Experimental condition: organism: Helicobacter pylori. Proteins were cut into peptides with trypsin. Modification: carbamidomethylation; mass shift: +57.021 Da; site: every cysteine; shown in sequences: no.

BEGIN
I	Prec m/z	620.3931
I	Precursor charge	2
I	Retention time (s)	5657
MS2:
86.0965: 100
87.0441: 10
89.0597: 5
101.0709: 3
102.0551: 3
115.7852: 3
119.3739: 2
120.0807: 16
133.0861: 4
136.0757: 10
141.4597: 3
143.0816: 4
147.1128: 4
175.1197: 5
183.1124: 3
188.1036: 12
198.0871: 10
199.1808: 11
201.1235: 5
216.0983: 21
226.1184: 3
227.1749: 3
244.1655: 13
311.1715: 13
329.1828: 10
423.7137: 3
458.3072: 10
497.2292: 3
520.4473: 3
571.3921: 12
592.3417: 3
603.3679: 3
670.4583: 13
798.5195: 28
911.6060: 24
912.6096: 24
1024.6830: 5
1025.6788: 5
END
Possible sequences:
  NTILQVIGIIR (near certain)
Mods: none | Chemical formula: C56H102N16O15 | Theoretical neutral mass: 1238.7711 Da | Matched intensity: 75% | Backbone bonds with an ion: 7 of 10 | From protein: Protein translocase subunit SecD (secD, O26074) | Residues: 138-148 | Organism: Helicobacter pylori | Residues whose order the peaks leave open: N1-T2, G8-I10
Peak assignments: 86.10 immonium L/I, 101.07 immonium Q, 175.12 y1, 188.10 a2, 198.09 b2-H2O, 199.18 internal-IL-CO, 216.10 b2, 227.17 internal-IL, 311.17 b3-H2O, 329.18 b3, 458.31 y4, 571.39 y5, 670.46 y6, 798.52 y7, 911.61 y8, 912.61 y8 M+1, 1024.68 y9, 1025.68 y9 M+1